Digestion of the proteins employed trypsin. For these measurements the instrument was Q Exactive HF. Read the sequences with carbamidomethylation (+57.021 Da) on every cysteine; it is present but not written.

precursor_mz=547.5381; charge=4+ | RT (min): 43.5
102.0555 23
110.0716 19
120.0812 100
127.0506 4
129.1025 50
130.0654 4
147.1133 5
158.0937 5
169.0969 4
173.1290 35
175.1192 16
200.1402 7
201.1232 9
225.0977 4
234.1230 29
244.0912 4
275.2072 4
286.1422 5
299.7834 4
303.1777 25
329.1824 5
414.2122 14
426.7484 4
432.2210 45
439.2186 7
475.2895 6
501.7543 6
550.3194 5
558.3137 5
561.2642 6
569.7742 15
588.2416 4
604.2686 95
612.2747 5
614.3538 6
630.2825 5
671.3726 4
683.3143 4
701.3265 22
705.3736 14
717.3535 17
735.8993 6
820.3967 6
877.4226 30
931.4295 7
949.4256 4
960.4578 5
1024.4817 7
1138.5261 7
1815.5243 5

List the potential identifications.
AKESLKELSLAGNELGDEGAR - high

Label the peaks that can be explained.
y6	604.2686
y4	432.2210
y3	303.1777
imm. E	102.0555
y7	717.3535
y1	175.1192
y4-H2O	414.2122
b2	200.1402
b14++	735.8993
b12++	614.3538
int LGD	286.1422
b3	329.1824
y1-NH3	158.0937
b10++	550.3194
b13++	671.3726

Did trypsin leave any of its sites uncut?
2 left uncut: after K2 and K6.

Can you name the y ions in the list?
y1, y3, y4, y6 and y7.

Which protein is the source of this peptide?
Ribonuclease inhibitor (RNH1, P13489), residues 282 to 302.

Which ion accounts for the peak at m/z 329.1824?
The peak at m/z 329.1824 is b3: the first 3 residues (AKE), charge 1+.